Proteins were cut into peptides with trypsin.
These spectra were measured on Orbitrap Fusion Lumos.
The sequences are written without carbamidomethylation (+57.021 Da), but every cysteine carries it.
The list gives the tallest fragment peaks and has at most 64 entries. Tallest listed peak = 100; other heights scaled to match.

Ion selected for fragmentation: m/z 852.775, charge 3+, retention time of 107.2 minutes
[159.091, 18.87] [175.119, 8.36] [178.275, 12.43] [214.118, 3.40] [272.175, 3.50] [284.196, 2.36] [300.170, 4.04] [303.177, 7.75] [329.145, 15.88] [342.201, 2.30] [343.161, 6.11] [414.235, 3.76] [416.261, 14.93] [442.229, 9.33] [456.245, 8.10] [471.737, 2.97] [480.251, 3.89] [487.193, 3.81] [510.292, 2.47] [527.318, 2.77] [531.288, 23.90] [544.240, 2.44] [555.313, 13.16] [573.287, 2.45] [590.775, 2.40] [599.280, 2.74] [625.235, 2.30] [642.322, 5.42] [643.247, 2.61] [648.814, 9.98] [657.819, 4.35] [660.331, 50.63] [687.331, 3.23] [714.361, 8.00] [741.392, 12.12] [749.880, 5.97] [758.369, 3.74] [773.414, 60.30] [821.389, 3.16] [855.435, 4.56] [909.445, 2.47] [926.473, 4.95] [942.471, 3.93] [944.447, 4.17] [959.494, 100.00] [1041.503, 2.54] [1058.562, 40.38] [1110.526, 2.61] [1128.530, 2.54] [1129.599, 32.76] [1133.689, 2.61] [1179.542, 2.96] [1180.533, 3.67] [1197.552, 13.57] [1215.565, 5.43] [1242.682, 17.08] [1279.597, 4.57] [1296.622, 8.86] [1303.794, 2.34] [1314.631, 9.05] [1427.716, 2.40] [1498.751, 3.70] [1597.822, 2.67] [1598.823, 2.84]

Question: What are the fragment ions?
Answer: 175.119 (y1) | 303.177 (y2) | 416.261 (y3) | 531.288 (y4) | 660.331 (y5) | 773.414 (y6) | 959.494 (y7) | 480.251 (y7++) | 1058.562 (y8) | 1129.599 (y9) | 1242.682 (y10) | 214.118 (b2) | 329.145 (b3) | 442.229 (b4) | 555.313 (b5) | 741.392 (b6) | 855.435 (b7) | 926.473 (b8) | 1041.503 (b9) | 1128.530 (b10) | 1215.565 (b11) | 1314.631 (b12) | 1427.716 (b13) | 1498.751 (b14) | 1597.822 (b15) | 642.322 (y5-H2O) | 942.471 (y7-NH3) | 471.737 (y7-NH3++) | 909.445 (b8-NH3) | 1110.526 (b10-H2O) | 1197.552 (b11-H2O) | 1296.622 (b12-H2O) | 414.235 (a4) | 527.318 (a5) | 272.175 (internal LW-CO) | 284.196 (internal VLA) | 300.170 (internal LW) | 342.201 (internal DLL) | 343.161 (internal NDL) | 456.245 (internal NDLL) | 487.193 (internal WNAD) | 544.240 (internal WLED) | 159.091 (imm W) | 1598.823 (b15 isotope)

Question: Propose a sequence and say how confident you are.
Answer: VNDLLWNADSSVLAVWLEDLQR (99%)

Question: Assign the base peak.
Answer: It is y7 at m/z 959.494: the last 7 residues (WLEDLQR), charge 1+.